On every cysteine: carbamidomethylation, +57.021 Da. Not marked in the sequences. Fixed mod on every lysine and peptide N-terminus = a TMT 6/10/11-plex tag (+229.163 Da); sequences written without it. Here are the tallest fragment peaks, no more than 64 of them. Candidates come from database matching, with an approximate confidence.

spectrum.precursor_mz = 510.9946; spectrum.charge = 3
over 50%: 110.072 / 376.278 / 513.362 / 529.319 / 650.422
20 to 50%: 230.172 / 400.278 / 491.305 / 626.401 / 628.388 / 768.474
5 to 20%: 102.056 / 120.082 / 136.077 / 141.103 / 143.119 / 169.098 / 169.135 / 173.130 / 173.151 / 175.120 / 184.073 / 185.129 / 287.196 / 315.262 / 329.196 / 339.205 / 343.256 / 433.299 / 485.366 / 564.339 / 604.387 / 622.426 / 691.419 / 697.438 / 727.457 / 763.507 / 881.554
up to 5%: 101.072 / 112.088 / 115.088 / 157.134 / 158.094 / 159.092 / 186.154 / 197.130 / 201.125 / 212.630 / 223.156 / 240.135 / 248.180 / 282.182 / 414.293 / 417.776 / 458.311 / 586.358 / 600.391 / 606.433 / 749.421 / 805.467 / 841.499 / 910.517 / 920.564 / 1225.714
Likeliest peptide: IGIHIAAPALGIR, probability 99%
Mass error: +0.7 ppm
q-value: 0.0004
From protein: RNB domain-containing ribonuclease (H16_A3163, Q0K6Y3)
Location: 270-282
Observed mass: 1529.962 Da
Explained peaks: H immonium = 110.072, R-NH3 immonium = 112.088, int(AP-CO) = 141.103, int(IA-CO) = 157.134, y1-NH3+ = 158.094, int(AP) = 169.098, y1+ = 175.120, int(IA) = 185.129, tag ion = 230.172, int(AAP) = 240.135, int(PAL) = 282.182, a1+ = 315.262, int(PALG) = 339.205, b1+ = 343.256, b2+ = 400.278, b6++ = 417.776, y4+ = 458.311, a3+ = 485.366, b3+ = 513.362, y12-NH3++ = 586.358, a4+ = 622.426, y6+ = 626.401, b4+ = 650.422, y7+ = 697.438, b5+ = 763.507, y8+ = 768.474, y9+ = 881.554

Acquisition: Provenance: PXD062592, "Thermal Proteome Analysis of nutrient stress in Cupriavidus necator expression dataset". The sample is from Cupriavidus necator H16. The protein sample was treated with trypsin for digestion. The mass spectrometer was Q Exactive. Fragment m/z values are singly charged equivalents where a charge could be assigned, and as recorded otherwise.